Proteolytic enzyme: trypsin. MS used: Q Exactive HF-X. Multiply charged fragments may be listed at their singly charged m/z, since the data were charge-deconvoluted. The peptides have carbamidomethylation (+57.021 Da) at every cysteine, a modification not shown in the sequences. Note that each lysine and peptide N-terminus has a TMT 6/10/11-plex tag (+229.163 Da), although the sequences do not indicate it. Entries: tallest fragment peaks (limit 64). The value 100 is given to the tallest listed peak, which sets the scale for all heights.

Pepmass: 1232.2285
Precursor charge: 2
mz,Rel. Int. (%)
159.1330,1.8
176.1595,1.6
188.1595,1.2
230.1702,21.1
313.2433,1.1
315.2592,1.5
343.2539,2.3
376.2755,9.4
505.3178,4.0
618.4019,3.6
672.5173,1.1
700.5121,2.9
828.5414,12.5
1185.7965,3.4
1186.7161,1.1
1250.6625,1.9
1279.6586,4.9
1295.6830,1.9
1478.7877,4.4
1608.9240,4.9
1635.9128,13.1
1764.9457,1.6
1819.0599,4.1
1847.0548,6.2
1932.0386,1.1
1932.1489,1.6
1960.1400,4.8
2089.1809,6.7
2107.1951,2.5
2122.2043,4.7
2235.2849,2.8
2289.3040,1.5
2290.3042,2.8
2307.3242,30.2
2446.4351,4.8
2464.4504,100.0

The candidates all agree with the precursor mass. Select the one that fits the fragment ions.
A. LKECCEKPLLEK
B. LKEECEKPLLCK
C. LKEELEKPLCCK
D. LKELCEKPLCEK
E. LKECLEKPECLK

A
The number of matched b and y ions is 8 for A, 3 for B, 3 for C, 4 for D and 3 for E.

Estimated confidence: secure, 99%
Peak labels: 230.1702 = cleaved tag, 315.2592 = a1+, 343.2539 = b1+, 376.2755 = y1+, 505.3178 = y2+, 618.4019 = y3+, 672.5173 = a2+, 700.5121 = b2+, 828.5414 = y5+, 1185.7965 = y6+, 1635.9128 = b7+